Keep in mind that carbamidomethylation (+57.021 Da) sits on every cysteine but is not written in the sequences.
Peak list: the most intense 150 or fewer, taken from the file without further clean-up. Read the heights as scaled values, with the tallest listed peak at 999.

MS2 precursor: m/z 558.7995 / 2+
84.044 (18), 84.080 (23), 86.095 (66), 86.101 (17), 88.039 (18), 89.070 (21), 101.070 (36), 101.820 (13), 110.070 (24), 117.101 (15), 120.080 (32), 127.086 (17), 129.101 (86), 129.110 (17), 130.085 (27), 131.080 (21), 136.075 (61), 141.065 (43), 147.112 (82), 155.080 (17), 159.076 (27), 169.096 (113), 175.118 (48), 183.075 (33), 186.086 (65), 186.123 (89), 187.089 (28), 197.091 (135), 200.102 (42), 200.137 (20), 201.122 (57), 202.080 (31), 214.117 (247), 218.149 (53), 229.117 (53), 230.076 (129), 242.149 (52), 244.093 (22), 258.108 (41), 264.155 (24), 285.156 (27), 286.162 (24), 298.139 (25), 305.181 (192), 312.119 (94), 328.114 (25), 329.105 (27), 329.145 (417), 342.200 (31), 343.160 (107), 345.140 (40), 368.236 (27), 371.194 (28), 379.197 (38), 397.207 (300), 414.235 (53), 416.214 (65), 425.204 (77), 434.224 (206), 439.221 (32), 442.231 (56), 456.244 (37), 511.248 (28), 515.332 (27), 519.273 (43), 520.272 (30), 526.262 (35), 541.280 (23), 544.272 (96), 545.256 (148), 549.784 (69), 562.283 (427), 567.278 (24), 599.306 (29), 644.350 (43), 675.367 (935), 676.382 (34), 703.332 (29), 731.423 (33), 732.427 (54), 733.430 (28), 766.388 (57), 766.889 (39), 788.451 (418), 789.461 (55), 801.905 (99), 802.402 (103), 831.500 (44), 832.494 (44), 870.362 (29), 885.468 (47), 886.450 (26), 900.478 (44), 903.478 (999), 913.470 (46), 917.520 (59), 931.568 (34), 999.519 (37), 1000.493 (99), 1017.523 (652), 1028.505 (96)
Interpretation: VNDLLQESAK [confident]
Theoretical neutral mass: 1115.5823 Da
Mass error: +2.0 ppm
Cleavages seen: 9 of 9
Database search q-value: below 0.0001
Species: Toxoplasma gondii
Residues the ladder does not order: none
Ion assignments:
84.044 immonium E-H2O
84.080 immonium K-NH3
86.095 immonium L/I
88.039 immonium D
101.070 immonium Q
129.101 y1-H2O
130.085 y1-NH3
131.080 int. SA-CO
141.065 int. SA-H2O
147.112 y1
159.076 int. SA
186.123 a2
197.091 b2-NH3
200.137 y2-H2O
201.122 y2-NH3
202.080 int. ND-CO
214.117 b2
218.149 y2
229.117 int. DL
230.076 int. ND
242.149 int. LQ
258.108 int. QE
305.181 y3
312.119 b3-NH3
329.145 b3
342.200 int. DLL
343.160 int. NDL
345.140 int. QES
371.194 int. LQE
414.235 a4
416.214 y4-H2O
425.204 b4-NH3
434.224 y4
442.231 b4
456.244 int. NDLL
544.272 y5-H2O
545.256 y5-NH3
549.784 precursor-H2O 2+
562.283 y5
675.367 y6
788.451 y7
789.461 y7 M+1
885.468 y8-H2O
886.450 y8-NH3
903.478 y8
999.519 y9-H2O
1000.493 y9-NH3
1017.523 y9

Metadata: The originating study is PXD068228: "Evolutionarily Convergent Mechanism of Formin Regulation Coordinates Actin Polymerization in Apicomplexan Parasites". Sample source (organism): Toxoplasma gondii ME49. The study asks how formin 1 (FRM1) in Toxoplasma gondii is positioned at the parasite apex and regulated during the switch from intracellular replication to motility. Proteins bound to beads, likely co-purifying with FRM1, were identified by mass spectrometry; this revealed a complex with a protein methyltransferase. Conditions of this sample: strain: ME49; extract: in-gel tryptic digest. Proteins were digested with trypsin. Instrument = Orbitrap Eclipse.